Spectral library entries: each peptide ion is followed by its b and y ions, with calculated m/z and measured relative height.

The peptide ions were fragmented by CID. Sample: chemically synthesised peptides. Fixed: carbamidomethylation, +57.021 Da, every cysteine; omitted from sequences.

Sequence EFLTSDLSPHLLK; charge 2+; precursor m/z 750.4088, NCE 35
ion 260.197: 9.0 (y2), ion 277.118: 23.4 (b2), ion 373.281: 7.3 (y3)
ion 390.202: 13.4 (b3), ion 491.250: 13.4 (b4), ion 505.287: 3.2 (y9++)
ion 510.340: 6.2 (y4), ion 555.811: 15.8 (y10++), ion 564.272: 4.5 (b10++)
ion 578.282: 5.4 (b5), ion 607.393: 100.0 (y5), ion 612.353: 41.8 (y11++)
ion 620.814: 3.1 (b11++), ion 685.888: 19.2 (y12++), ion 693.309: 23.7 (b6)
ion 694.425: 84.3 (y6), ion 806.393: 14.0 (b7), ion 807.509: 36.3 (y7)
ion 893.425: 17.7 (b8), ion 922.536: 45.9 (y8), ion 990.478: 1.3 (b9)
ion 1009.568: 98.3 (y9), ion 1110.615: 85.4 (y10), ion 1127.537: 8.3 (b10)
ion 1223.699: 19.7 (y11), ion 1240.621: 23.3 (b11), ion 1353.705: 20.8 (b12)
ion 1370.768: 21.9 (y12)

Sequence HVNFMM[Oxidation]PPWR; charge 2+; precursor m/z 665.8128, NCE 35
ion 237.135: 25.1 (b2), ion 315.147: 2.0 (b5++), ion 351.178: 2.6 (b3)
ion 361.198: 1.4 (y2), ion 417.193: 2.4 (y6++), ion 437.191: 0.5 (b7++)
ion 458.251: 3.3 (y3), ion 490.728: 3.9 (y7++), ion 498.246: 12.4 (b4)
ion 555.304: 31.6 (y4), ion 578.757: 6.1 (b9++), ion 597.283: 6.8 (y9++)
ion 629.286: 14.3 (b5), ion 702.339: 14.3 (y5), ion 776.322: 26.1 (b6)
ion 833.380: 19.0 (y6), ion 873.375: 4.4 (b7), ion 980.448: 16.4 (y7)
ion 1094.491: 100.0 (y8), ion 1156.507: 3.6 (b9), ion 1193.559: 20.5 (y9)

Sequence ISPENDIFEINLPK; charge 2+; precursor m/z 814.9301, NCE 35
ion 244.166: 3.0 (y2), ion 298.176: 0.1 (b3), ion 357.250: 1.9 (y3)
ion 427.219: 0.6 (b4), ion 471.293: 5.9 (y4), ion 541.262: 0.7 (b5)
ion 584.377: 3.5 (y5), ion 656.289: 1.6 (b6), ion 666.346: 0.5 (y11++)
ion 713.419: 3.4 (y6), ion 714.872: 100.0 (y12++), ion 758.388: 6.1 (y13++)
ion 769.373: 2.8 (b7), ion 860.488: 7.7 (y7), ion 916.441: 1.2 (b8)
ion 973.572: 2.5 (y8), ion 1045.484: 1.8 (b9), ion 1088.599: 1.8 (y9)
ion 1158.568: 3.6 (b10), ion 1202.642: 2.9 (y10), ion 1272.611: 2.5 (b11)
ion 1331.684: 0.6 (y11), ion 1385.695: 7.5 (b12), ion 1428.737: 2.2 (y12)
ion 1482.747: 0.3 (b13)

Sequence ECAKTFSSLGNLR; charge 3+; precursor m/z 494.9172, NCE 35
ion 175.119: 1.5 (y1), ion 230.137: 0.5 (y4++), ion 245.110: 0.7 (b4++)
ion 286.679: 9.5 (y5++), ion 288.203: 1.9 (y2), ion 290.081: 2.1 (b2)
ion 295.634: 0.2 (b5++), ion 330.195: 6.9 (y6++), ion 361.118: 0.8 (b3)
ion 369.168: 0.5 (b6++), ion 373.711: 6.6 (y7++), ion 402.246: 8.6 (y3)
ion 412.684: 1.6 (b7++), ion 447.246: 4.5 (y8++), ion 456.200: 1.0 (b8++)
ion 459.267: 100.0 (y4), ion 489.213: 6.9 (b4), ion 497.769: 0.4 (y9++)
ion 512.742: 5.0 (b9++), ion 541.253: 1.4 (b10++), ion 561.817: 6.6 (y10++)
ion 572.352: 14.0 (y5), ion 590.260: 0.9 (b5), ion 597.336: 10.5 (y11++)
ion 598.274: 3.3 (b11++), ion 659.383: 7.7 (y6), ion 677.351: 0.7 (y12++)
ion 737.329: 0.8 (b6), ion 746.416: 4.9 (y7), ion 824.361: 1.0 (b7)
ion 893.484: 16.0 (y8), ion 911.393: 1.0 (b8), ion 994.532: 0.1 (y9)

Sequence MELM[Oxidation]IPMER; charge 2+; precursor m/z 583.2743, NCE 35
ion 175.119: 3.6 (y1), ion 261.090: 20.2 (b2), ion 304.162: 3.6 (y2)
ion 323.173: 4.1 (y5++), ion 374.174: 13.0 (b3), ion 435.202: 5.7 (y3)
ion 453.233: 45.1 (y7++), ion 517.754: 10.3 (y8++), ion 521.210: 24.7 (b4)
ion 532.255: 100.0 (y4), ion 634.294: 40.5 (b5), ion 645.339: 32.1 (y5)
ion 731.347: 3.2 (b6), ion 792.374: 25.6 (y6), ion 862.387: 2.3 (b7)
ion 905.458: 38.2 (y7), ion 991.430: 5.7 (b8), ion 1034.501: 4.7 (y8)